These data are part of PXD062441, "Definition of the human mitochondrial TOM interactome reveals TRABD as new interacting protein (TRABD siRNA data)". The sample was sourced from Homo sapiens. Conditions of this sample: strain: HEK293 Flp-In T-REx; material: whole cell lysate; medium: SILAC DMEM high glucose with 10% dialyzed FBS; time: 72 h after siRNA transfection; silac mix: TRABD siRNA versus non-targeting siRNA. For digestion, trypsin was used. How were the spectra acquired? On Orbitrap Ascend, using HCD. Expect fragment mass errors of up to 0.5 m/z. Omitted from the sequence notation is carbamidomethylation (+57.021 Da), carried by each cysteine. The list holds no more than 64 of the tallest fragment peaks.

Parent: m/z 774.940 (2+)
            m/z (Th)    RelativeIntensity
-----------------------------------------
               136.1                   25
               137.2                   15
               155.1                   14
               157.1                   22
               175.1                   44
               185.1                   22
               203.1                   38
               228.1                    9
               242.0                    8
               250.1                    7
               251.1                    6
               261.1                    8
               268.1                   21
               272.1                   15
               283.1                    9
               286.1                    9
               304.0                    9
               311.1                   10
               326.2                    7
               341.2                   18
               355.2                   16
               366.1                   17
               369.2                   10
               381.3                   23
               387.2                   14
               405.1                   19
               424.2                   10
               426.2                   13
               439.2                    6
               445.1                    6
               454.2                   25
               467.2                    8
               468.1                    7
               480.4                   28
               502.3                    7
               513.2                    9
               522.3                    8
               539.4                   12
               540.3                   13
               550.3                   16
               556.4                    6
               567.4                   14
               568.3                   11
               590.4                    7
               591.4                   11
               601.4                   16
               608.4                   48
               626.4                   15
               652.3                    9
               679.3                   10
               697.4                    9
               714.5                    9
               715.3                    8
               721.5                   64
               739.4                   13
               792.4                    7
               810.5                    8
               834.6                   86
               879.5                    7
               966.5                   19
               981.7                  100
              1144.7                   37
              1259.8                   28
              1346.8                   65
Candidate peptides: {"TTSDYFLLQVLLK(+8)": "confident, 99%"}
Modifications: a heavy SILAC label on K13
Source protein: SUMO-activating enzyme subunit 1 (SAE1, Q9UBE0)
Location: 236-248
Species: Homo sapiens
Residues whose order the peaks leave open: none
Annotation:
- 136.1: imm(Y)
- 155.1: y1
- 175.1: a2
- 185.1: b2-H2O
- 203.1: b2
- 250.1: y2-H2O
- 268.1: y2
- 272.1: b3-H2O
- 381.3: y3
- 387.2: b4-H2O
- 405.1: b4
- 480.4: y4
- 540.3: a5
- 550.3: b5-H2O
- 590.4: y5-H2O
- 591.4: y5-NH3
- 608.4: y5
- 697.4: b6-H2O
- 721.5: y6
- 810.5: b7-H2O
- 834.6: y7
- 981.7: y8
- 1144.7: y9
- 1259.8: y10
- 1346.8: y11